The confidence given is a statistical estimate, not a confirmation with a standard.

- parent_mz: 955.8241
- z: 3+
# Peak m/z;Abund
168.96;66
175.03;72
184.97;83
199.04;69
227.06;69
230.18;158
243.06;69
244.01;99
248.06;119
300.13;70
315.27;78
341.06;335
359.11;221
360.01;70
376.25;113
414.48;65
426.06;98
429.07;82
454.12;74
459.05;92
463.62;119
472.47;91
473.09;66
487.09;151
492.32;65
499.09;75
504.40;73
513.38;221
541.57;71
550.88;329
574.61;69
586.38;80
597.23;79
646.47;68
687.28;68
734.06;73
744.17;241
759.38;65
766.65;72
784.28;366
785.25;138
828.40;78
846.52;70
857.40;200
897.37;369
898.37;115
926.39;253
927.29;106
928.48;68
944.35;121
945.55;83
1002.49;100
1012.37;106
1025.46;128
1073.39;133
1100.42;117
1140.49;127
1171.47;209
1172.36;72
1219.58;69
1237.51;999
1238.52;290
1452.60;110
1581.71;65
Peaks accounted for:
- y12, 1237.51
- y8, 897.37
- y7, 784.28
- y3-H2O, 341.06
- b8^2, 550.88
- y12 isotope, 1238.52
- b6-H2O, 926.39
- b4, 744.17
- y3, 359.11
- b9, 1171.47
- b5, 857.40
- y4, 487.09
- y7 isotope, 785.25
- b7-H2O, 1025.46
- y11, 1140.49
- b6, 944.35
- b8, 1100.42
- y8 isotope, 898.37
- y15, 1452.60
- y9, 1012.37
- b8-H3PO4, 1002.49
- y2-H2O or y4^2, 244.01
- b6 isotope, 945.55
- b5^2, 429.07
- b3, 597.23
- b3-H3PO4, 499.09
- y1, 175.03
- b9 isotope, 1172.36
- y3 isotope, 360.01
- y12-H2O, 1219.58
- y6, 687.28
- y16, 1581.71
- b5-H3PO4, 759.38
Hits:
- (tmt)-ST(ph)VFLSVGAIEGSAPGADLPSLQPSR [favoured, 65%]
- (tmt)-S(ph)TVFLSVGAIEGSAPGADLPSLQPSR [outside chance, 35%]
Localization is not certain.
Protein: SH3 and multiple ankyrin repeat domains protein 3 (SHANK3, Q9BYB0)
Position in protein: 1101-1126
Organism: Homo sapiens
Measured neutral mass: 2864.450 Da

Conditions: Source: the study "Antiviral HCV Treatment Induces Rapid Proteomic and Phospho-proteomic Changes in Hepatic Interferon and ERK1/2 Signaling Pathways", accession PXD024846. Taxonomy: Homo sapiens. Experimental condition: material: liver biopsy; clinical group: chronic hepatitis C virus infection; treatment: before and after direct-acting antiviral therapy mixed in TMT plex. Data acquired on Orbitrap Fusion. The fragment scans are low resolution (about ±0.5 m/z).